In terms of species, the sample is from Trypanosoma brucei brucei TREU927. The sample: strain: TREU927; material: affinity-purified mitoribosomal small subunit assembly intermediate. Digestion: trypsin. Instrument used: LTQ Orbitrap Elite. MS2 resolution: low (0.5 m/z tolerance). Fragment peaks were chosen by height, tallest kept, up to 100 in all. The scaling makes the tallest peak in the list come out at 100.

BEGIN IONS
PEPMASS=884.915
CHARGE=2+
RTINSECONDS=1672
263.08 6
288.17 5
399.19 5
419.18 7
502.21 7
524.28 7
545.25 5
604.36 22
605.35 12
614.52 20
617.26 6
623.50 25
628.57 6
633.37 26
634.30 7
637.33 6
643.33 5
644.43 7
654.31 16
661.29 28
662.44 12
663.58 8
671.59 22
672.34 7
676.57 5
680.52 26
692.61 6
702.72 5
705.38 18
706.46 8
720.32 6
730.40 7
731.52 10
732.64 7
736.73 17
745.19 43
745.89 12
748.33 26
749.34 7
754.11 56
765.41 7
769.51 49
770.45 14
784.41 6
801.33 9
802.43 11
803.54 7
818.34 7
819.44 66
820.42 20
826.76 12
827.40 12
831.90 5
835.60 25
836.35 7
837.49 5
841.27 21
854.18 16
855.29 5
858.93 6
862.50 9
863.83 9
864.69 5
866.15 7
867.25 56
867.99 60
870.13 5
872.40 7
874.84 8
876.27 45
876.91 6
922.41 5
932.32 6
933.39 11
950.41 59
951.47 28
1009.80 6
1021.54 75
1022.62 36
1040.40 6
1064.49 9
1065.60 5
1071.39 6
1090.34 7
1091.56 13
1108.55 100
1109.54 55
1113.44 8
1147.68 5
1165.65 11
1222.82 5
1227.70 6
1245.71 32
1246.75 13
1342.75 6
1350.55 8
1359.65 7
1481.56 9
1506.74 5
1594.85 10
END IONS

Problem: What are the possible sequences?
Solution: VYFNHSAMNTGQMLR - 0.99

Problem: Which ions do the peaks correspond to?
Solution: y2+ 288.17; y3+ 419.18; y5+ 604.36; y6+ 705.38; y7+ 819.44; y9+ 1021.54; y10+ 1108.55; y11+ 1245.71; y11++ 623.50; y12+ 1359.65; y12++ 680.52; y13+ 1506.74; y13++ 754.11; y14++ 835.60; b2+ 263.08; b4+ 524.28; b5+ 661.29; b6+ 748.33; b9+ 1064.49; b10+ 1165.65; b12+ 1350.55; b13+ 1481.56; b14+ 1594.85; y10-NH3+ 1091.56; y11-H2O++ 614.52; b5-H2O+ 643.33; b5-NH3+ 644.43; b6-H2O+ 730.40; b8-NH3+ 933.39; a5+ 633.37; a6+ 720.32; a8+ 922.41; b7-H2O+ or y7-H2O+ 801.33; y7-NH3+ or b7-NH3+ 802.43; y8+ or b8+ 950.41; precursor-H2O++ 876.27; y5+ M+1 605.35; b5+ M+1 662.44; y6+ M+1 706.46; b6+ M+1 749.34; y7+ M+1 820.42; y9+ M+1 1022.62; b9+ M+1 1065.60; y10+ M+1 1109.54; y11+ M+1 1246.75

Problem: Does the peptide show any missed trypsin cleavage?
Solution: Zero.

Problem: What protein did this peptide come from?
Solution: Uncharacterized protein (Tb11.02.3670, Q385I0), residues 421 to 435.

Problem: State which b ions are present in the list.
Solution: b2, b4, b5, b6, b9, b10, b12, b13 and b14.

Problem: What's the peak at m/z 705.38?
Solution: The peak at m/z 705.38 is assigned to y6+, which represents the last 6 residues (TGQMLR), charge 1+.